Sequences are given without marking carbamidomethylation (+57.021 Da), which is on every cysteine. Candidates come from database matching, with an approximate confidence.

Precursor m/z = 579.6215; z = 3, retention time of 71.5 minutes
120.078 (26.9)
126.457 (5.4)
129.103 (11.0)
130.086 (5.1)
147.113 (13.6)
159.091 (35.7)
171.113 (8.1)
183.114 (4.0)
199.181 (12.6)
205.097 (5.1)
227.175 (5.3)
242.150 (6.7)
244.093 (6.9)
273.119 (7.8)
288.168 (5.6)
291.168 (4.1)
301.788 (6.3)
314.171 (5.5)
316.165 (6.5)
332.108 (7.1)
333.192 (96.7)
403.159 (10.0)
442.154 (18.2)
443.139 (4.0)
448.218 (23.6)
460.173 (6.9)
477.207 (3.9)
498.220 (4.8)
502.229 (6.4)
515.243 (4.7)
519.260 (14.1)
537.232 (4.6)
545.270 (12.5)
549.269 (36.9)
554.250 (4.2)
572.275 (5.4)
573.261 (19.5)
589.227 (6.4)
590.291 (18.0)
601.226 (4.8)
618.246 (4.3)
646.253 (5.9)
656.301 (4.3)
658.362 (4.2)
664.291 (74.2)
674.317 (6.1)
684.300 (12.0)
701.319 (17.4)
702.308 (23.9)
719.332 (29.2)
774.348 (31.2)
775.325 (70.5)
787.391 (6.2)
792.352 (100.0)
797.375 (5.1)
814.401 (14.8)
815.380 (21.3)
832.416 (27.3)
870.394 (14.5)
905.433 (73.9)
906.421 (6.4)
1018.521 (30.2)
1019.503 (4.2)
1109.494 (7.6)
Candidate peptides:
1) LGFSNAELLQDTDWK [very strong]
Modified residues: none
Molecular formula: C78H117N19O26
Bond coverage: 11 of 14
Measured neutral mass: 1735.843 Da
Peak labels: y1-H2O (129.103) | y1-NH3 (130.086) | y1 (147.113) | immonium W (159.091) | b2 (171.113) | int LL-CO (199.181) | int GF (205.097) | int LL (227.175) | int LQ (242.150) | int QD (244.093) | int SNA (273.119) | int AEL (314.171) | y2-NH3 (316.165) | int DTD (332.108) | y2 (333.192) | int TDW (403.159) | y3 (448.218) | b5-NH3 (502.229) | b5 (519.260) | y4 (549.269) | b6-H2O (572.275) | b6-NH3 (573.261) | b6 (590.291) | y5 (664.291) | b7-H2O (701.319) | b7-NH3 (702.308) | b7 (719.332) | y6-H2O (774.348) | y6-NH3 (775.325) | y6 (792.352) | b8-H2O (814.401) | b8 (832.416) | y7 (905.433) | y8 (1018.521)

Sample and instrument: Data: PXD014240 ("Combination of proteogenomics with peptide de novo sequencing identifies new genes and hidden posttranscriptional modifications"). Organism(s): Sordaria macrospora. The enzyme used for digestion was trypsin.